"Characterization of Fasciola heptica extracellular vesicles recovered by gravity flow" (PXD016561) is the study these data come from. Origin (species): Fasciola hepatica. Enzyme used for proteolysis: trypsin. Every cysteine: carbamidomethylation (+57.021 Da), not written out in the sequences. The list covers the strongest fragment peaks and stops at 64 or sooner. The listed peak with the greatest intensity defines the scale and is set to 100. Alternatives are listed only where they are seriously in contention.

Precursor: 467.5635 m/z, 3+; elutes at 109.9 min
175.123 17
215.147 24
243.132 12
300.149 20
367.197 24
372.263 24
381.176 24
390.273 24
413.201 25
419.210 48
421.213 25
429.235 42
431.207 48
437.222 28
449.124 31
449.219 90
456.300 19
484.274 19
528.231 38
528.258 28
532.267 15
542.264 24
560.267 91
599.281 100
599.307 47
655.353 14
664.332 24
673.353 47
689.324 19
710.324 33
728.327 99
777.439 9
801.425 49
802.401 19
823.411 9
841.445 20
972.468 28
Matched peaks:
243.13,int LE
300.15,y5++
381.18,y3+
421.21,y7++
429.24,b4+
528.26,y4+
542.26,b5-H2O+
560.27,b5+
599.28,y5+
655.35,b6-H2O+
664.33,y6-CH4SO+
673.35,b6+
710.32,y6-H2O+
728.33,y6+
802.40,b7+
823.41,y7-H2O+
972.47,y8+
Candidates, best first: {"LTDVMLEAFM(ox)SK": "99%"}
PTMs: oxidation on M10
Elemental formula: C61H101N13O20S2
Precursor mass error: -2.9 ppm
Share of listed intensity explained: 51%
Backbone bonds with an ion: 6 of 11
Source protein: Lysosome-associated membrane glycoprotein (D915_004818, A0A4E0RDE9)
Organism: Fasciola hepatica
Neutral mass: 1399.669 Da
Residues the ladder does not order: L1-V4, M10-K12